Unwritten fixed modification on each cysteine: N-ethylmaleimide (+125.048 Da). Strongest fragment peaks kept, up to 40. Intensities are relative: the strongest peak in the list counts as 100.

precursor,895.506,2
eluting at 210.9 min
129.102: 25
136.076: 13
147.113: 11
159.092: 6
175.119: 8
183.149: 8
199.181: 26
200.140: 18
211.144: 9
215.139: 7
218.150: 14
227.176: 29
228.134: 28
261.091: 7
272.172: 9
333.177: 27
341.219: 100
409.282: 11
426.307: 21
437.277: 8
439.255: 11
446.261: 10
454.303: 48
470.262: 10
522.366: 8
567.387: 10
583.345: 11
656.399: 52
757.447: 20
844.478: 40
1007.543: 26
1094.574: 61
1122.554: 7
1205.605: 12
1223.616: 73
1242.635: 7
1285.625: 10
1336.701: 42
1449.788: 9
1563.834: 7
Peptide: ILNLLESYSTPLIDAK
Confidence in the match: 90%
Other possibilities: none close
Modified residues: none
Molecular formula: C82H136N18O26
Calculated mass: 1788.9873 Da
Share of listed intensity explained: 89%
Bonds covered: 13 of 15
Precursor neutral mass: 1788.997 Da
Order not shown by the fragments: P11-L12
Marked peaks: y1-H2O at 129.10, imm Y at 136.08, y1 at 147.11, int. PL-CO at 183.15, a2 at 199.18, y2-H2O at 200.14, int. PL at 211.14, y2 at 218.15, b2 at 227.18, int. LN at 228.13, y3 at 333.18, b3 at 341.22, a4 at 426.31, b4-NH3 at 437.28, int. PLID at 439.26, y4 at 446.26, b4 at 454.30, int. NLLE at 470.26, b5 at 567.39, y6 at 656.40, y7 at 757.45, y8 at 844.48, y9 at 1007.54, y10 at 1094.57, y11-H2O at 1205.61, y11 at 1223.62, y12 at 1336.70, y13 at 1449.79, y14 at 1563.83

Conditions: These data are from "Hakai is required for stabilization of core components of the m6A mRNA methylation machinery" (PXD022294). The sample under study is from Drosophila melanogaster. Sample conditions: strain: S2R+; material: cells; genotype: control knockdown (lacZ dsRNA). Digested with trypsin. Instrument = Q Exactive Plus; fragmentation = HCD.